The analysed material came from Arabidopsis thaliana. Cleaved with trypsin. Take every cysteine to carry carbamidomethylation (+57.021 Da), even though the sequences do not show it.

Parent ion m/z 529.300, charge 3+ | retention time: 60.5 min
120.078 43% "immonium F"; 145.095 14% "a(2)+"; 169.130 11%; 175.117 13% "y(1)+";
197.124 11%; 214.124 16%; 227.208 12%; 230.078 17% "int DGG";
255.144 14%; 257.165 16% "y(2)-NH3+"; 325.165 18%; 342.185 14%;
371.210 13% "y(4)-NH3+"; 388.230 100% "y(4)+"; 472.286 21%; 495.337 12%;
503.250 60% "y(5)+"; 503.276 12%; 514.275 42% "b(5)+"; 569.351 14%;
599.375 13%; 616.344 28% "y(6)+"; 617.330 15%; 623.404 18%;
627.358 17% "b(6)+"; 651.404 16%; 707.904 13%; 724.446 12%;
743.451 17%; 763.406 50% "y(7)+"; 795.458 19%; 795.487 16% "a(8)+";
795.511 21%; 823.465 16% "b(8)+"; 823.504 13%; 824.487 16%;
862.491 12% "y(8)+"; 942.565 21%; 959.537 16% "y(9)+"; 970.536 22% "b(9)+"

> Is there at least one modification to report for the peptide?
No, none to report.

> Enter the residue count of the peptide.
15 amino acid residues.

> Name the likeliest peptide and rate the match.
ATQGRIPVFLDGGVR
Est. probability: 99%
Not ruled out: none

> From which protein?
Glycolate oxidase 1 (GLO1, Q9LRR9), residues 275 to 289 (other genes whose proteins hold it: 4).

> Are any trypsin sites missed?
1 altogether: after R5.

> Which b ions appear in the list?
b5, b6, b8 and b9.

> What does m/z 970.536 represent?
m/z 970.536, ion b(9)+, the first 9 residues (ATQGRIPVF), charge 1+.